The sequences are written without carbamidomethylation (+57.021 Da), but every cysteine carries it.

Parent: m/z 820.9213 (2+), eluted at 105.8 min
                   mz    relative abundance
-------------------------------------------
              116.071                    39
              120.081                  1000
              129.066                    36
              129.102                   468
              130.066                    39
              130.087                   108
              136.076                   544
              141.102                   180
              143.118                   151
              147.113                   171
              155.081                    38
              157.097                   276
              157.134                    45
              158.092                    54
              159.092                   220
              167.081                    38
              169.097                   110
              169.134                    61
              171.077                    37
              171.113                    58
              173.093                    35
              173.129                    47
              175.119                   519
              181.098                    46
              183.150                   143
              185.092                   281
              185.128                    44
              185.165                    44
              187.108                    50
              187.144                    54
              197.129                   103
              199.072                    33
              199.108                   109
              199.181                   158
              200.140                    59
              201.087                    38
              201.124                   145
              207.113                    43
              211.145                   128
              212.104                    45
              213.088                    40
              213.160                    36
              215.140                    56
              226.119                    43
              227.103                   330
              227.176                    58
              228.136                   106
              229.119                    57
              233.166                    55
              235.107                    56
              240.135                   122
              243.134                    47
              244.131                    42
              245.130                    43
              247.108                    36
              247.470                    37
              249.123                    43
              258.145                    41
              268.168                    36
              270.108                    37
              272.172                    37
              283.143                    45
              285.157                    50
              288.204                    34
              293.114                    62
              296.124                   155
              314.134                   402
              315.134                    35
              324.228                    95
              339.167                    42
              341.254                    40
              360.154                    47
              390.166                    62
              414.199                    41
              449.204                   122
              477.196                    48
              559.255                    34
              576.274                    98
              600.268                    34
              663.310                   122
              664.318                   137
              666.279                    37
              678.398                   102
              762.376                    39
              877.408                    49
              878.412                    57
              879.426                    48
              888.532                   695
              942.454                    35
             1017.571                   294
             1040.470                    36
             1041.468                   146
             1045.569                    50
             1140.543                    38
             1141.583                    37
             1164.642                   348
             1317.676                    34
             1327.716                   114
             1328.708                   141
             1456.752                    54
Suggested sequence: SPEYFEPILNYLR
Confidence: firm, 99%
Modified residues: none; Formula: C78H113N17O22; Calculated mass: 1639.8246 Da; Mass error: +2.1 ppm; Share of listed intensity explained: 59%; Cleavages seen: 8 of 12; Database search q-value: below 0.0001; Taxon: Homo sapiens; Observed mass: 1639.828 Da; Order not shown by the fragments: S1-P2, P7-I8, L9-Y11
Identified fragments:
175.119	y1
288.204	y2
678.398	y5
888.532	y7
1017.571	y8
1164.642	y9
1327.716	y10
1456.752	y11
185.092	b2
314.134	b3
477.196	b4
158.092	y1-17
167.081	b2-18
296.124	b3-18
157.097	a2
449.204	a4
183.150	int PI-28
199.108	int PE-28
199.181	int IL-28
200.140	int LN-28
211.145	int PI
227.103	int PE
227.176	int IL
228.136	int LN
293.114	int EY
324.228	int PIL
390.166	int PEY
666.279	int PEYFE
120.081	Imm-F
136.076	Imm-Y
1328.708	y10 13C

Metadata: Derived from Homo sapiens. The sample: strain: UM-UC-3; material: cultured cells; genotype: HDAC5 overexpression (lentiviral); health: urothelial carcinoma; medium: DMEM GlutaMAX with 10% fetal calf serum. Peptides were produced with trypsin as the protease. Spectra were recorded on Q Exactive using HCD fragmentation.